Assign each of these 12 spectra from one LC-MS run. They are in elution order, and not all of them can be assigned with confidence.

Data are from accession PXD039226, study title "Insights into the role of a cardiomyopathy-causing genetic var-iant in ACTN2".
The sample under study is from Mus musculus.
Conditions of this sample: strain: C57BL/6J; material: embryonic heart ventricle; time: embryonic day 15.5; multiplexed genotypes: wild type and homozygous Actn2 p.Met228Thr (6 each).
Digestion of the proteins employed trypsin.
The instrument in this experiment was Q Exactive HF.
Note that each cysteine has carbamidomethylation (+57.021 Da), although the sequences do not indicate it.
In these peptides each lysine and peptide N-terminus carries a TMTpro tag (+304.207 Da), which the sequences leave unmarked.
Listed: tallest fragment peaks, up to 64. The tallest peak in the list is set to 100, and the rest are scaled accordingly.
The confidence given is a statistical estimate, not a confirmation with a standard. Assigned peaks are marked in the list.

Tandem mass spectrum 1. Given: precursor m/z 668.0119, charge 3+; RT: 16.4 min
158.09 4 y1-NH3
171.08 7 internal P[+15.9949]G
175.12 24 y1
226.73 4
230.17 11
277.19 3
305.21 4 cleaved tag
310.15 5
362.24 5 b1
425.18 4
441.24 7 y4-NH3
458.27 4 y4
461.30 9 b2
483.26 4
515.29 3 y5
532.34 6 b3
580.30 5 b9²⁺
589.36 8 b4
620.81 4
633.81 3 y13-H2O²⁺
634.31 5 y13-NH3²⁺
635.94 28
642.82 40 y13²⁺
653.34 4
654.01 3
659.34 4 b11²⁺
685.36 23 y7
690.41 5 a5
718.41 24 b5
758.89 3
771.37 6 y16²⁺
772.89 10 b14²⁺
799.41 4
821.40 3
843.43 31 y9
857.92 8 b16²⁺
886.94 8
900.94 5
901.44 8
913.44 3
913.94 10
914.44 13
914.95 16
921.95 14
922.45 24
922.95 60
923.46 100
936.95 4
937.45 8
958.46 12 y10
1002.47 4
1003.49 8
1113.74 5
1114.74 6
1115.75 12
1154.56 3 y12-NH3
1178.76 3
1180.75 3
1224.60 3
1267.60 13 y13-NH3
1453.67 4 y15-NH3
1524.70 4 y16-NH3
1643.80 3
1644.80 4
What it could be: {"GVAGEP[+15.9949]GRDGTP[+15.9949]GGP[+15.9949]GIR": "75%"}

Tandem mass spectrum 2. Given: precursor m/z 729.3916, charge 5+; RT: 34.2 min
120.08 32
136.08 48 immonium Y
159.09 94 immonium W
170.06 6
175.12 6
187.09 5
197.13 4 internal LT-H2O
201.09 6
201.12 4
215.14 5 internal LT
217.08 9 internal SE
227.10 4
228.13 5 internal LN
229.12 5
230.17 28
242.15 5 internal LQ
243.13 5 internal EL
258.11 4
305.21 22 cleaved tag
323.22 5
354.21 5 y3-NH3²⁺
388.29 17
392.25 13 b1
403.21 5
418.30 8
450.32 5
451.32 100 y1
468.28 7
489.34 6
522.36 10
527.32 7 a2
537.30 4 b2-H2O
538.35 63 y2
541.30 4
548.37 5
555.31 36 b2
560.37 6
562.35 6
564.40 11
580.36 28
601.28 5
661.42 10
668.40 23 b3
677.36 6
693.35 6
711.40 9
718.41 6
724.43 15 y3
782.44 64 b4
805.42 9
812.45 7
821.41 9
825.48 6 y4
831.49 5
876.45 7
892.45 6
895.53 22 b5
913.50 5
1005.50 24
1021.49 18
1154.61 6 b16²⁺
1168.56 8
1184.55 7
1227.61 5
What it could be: {"SYLNIWSELQAYIREHHTTGLTWSK selected as M+1": "90%"}
Explained intensity: 60%
Cleavages seen: 10 of 24

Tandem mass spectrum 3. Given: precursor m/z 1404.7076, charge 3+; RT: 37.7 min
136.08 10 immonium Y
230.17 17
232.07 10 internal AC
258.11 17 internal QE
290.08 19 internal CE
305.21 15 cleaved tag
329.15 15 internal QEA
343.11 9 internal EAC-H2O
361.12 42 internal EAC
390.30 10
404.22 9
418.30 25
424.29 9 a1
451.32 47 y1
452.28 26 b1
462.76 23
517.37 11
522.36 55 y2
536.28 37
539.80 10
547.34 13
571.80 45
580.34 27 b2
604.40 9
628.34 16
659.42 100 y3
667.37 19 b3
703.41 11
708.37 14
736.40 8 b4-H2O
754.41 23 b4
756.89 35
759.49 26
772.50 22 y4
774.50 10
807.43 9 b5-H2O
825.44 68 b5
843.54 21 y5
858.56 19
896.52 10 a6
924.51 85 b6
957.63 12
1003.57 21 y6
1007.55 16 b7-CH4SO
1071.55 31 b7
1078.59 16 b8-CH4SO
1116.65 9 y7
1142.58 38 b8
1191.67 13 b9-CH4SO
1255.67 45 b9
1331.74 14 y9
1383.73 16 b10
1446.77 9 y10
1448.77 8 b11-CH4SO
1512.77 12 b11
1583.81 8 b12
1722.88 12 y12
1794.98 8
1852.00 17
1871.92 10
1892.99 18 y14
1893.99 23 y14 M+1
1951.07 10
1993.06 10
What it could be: {"FQSSAVM[+15.9949]ALQEACEAYLVGLFEDTNLCAIHAK selected as M+1": "99%"}
Explained intensity: 71%
Cleavages seen: 23 of 31

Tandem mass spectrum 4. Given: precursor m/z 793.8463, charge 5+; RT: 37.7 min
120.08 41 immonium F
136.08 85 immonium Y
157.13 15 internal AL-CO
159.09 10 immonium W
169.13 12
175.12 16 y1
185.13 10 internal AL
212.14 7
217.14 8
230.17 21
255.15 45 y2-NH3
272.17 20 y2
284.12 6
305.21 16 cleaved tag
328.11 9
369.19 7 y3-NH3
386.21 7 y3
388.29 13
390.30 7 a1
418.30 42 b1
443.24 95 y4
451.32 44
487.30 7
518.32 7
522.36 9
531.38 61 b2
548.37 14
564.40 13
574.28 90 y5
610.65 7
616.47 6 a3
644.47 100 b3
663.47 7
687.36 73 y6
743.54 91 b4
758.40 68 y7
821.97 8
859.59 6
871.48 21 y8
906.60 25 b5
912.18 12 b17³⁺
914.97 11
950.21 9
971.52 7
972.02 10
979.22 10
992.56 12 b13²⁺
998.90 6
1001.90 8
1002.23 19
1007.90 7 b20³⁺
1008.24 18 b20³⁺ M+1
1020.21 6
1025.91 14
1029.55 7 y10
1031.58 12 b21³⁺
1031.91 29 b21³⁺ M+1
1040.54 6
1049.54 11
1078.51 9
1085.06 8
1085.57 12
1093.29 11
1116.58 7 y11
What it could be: {"LLIVYPWTQRFFDKFGNLSSALAIMGNPR selected as M+2": "98%"}
Explained intensity: 75%
Cleavages seen: 18 of 28

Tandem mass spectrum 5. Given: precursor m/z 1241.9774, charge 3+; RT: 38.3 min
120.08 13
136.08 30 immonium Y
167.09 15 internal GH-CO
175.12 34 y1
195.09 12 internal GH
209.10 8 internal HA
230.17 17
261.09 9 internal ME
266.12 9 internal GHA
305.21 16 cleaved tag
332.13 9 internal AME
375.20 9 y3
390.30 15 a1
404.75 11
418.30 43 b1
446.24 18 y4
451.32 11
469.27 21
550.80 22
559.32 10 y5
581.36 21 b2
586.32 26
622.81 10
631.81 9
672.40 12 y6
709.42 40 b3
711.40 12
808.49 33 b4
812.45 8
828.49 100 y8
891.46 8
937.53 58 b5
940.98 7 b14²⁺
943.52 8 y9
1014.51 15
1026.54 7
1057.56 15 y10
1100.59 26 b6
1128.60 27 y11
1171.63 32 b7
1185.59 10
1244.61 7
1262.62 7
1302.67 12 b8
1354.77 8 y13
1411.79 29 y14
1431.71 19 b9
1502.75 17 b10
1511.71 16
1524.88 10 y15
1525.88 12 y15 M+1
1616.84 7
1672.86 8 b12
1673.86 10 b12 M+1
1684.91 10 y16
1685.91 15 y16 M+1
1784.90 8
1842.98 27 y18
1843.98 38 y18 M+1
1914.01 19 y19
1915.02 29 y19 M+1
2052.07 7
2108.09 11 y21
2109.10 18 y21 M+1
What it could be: {"LYQVEYAMEAIGHAGTCLGILANDGVLLAAER selected as M+1": "99%"}
Explained intensity: 78%
Cleavages seen: 27 of 31

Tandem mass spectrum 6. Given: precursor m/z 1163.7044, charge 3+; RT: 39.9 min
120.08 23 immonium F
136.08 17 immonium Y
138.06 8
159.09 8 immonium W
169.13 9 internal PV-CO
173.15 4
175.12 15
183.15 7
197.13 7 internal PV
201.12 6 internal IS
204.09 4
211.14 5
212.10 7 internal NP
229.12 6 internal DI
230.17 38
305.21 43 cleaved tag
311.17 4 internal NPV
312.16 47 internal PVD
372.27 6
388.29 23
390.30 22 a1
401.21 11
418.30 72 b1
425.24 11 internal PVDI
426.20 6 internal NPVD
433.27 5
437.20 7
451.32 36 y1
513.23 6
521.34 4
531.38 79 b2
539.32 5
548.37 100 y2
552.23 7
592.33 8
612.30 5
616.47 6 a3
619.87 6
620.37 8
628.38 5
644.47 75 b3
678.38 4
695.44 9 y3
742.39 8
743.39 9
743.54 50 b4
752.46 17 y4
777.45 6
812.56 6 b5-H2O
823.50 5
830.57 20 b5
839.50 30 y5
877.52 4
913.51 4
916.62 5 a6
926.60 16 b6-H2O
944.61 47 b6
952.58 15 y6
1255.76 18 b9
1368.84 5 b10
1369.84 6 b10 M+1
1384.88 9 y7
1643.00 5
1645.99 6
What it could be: {"LLIVSNPVDILTYVAWKISGFPK selected as M+3": "99%"}
Explained intensity: 78%
Cleavages seen: 15 of 22

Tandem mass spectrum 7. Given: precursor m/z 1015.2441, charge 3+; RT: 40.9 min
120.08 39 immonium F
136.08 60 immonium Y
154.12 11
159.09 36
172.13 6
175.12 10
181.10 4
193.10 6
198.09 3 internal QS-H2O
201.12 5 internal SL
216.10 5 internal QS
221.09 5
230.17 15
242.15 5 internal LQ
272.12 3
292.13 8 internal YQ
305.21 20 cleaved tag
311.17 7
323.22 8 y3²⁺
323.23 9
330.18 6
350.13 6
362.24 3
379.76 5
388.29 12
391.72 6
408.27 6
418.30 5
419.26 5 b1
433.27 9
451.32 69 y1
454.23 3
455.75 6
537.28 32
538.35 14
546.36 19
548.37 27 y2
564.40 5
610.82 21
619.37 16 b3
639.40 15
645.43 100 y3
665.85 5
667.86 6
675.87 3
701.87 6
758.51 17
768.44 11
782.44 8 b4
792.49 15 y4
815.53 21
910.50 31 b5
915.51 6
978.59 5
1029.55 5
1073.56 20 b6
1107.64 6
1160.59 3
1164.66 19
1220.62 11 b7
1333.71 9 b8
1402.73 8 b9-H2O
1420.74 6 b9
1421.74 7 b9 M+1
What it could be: {"NSLYQYFLSYLQSLLLFPPK selected as M+1": "98%"}
Explained intensity: 55%
Cleavages seen: 12 of 19

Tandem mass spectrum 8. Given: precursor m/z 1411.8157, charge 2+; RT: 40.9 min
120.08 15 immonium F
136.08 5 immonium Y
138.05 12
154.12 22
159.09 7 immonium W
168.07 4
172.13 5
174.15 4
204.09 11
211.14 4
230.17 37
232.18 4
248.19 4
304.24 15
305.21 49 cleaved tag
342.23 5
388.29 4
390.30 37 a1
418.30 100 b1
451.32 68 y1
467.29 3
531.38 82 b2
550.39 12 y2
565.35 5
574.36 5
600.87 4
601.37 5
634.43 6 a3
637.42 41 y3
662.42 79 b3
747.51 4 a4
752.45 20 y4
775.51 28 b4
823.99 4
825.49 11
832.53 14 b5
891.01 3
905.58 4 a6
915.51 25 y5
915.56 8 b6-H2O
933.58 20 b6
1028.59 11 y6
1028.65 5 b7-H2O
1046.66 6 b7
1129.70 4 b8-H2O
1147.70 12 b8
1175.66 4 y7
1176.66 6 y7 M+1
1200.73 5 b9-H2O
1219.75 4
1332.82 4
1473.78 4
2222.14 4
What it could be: {"IIMIGTLTALQWFIYDSVK selected as M+2": "98%"}
Explained intensity: 79%
Cleavages seen: 15 of 18

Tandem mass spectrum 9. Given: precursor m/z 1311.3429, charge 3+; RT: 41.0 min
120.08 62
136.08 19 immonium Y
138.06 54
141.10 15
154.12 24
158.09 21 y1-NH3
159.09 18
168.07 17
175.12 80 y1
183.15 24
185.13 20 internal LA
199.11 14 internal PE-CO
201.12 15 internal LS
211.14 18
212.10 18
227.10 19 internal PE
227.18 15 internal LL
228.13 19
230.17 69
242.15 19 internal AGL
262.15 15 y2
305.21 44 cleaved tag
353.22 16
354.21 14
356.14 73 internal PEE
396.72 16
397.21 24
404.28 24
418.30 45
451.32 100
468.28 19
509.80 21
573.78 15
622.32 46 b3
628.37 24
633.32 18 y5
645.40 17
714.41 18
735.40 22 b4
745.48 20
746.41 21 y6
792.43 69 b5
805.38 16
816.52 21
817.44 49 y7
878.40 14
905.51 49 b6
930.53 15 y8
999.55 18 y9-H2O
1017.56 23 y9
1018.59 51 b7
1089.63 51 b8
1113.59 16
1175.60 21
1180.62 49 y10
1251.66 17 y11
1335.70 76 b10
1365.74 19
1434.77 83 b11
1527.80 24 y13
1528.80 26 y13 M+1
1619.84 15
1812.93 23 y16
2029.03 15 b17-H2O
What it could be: {"MGELGLLAMDVPEELSGAGLDYLAYSIALEEISR selected as M+2": "99%"}
Explained intensity: 57%
Cleavages seen: 19 of 33

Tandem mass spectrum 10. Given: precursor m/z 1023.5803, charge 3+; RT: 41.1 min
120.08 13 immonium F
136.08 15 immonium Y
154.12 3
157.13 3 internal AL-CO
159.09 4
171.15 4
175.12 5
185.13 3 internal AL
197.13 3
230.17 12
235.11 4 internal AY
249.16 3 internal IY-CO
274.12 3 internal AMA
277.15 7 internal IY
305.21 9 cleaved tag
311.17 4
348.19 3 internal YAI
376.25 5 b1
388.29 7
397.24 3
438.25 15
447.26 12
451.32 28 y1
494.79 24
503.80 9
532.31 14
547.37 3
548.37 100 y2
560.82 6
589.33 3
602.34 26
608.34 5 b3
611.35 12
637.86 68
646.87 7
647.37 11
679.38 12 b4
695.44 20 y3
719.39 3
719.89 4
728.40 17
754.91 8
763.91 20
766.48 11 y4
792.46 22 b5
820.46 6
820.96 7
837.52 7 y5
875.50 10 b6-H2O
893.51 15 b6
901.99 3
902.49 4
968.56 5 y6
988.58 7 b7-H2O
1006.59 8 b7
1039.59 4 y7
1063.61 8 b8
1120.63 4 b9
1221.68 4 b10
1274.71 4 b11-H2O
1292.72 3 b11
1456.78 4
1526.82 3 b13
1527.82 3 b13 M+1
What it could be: {"ATMALTLGGTAYAIYLLAMAAFPK selected as M+1": "99%"}
Explained intensity: 51%
Cleavages seen: 18 of 23

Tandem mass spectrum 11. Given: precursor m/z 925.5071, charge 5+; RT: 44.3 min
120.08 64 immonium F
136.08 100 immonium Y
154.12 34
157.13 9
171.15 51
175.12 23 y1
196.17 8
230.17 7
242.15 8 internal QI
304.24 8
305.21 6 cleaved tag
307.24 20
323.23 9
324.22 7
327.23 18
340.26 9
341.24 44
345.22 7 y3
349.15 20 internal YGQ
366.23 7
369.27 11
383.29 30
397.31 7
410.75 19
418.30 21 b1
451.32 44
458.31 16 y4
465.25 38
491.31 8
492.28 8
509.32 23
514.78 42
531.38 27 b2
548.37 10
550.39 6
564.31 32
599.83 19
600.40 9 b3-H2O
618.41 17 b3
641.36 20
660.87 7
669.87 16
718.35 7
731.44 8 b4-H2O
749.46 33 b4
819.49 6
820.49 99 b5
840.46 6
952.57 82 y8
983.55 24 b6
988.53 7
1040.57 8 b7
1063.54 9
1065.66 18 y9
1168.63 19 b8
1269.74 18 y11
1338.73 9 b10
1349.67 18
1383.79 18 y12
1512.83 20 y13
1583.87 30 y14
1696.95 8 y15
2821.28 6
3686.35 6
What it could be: {"LISMAYGQIGMIQALGGFFTYFVILAENGFLPFHLLGIR selected as M+1": "98%"}
Explained intensity: 53%
Cleavages seen: 19 of 38

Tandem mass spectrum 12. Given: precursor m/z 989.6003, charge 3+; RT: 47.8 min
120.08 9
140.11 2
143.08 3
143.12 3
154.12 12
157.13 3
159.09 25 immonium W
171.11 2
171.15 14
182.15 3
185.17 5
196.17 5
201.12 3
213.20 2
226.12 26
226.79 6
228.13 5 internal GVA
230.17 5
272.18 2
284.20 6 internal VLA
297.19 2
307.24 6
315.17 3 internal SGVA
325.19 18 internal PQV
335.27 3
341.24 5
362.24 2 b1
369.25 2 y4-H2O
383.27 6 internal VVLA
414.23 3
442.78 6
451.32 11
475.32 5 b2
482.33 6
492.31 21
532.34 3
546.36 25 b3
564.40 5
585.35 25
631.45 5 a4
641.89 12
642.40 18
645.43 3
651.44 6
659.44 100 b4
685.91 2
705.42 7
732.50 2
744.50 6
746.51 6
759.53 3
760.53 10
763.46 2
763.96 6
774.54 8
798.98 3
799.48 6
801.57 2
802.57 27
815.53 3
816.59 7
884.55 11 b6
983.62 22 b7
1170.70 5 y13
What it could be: {"GLAIPQVWLSGVAVVVLAVLSSGGLAAL selected as M+2": "90%"}
Explained intensity: 41%
Cleavages seen: 7 of 27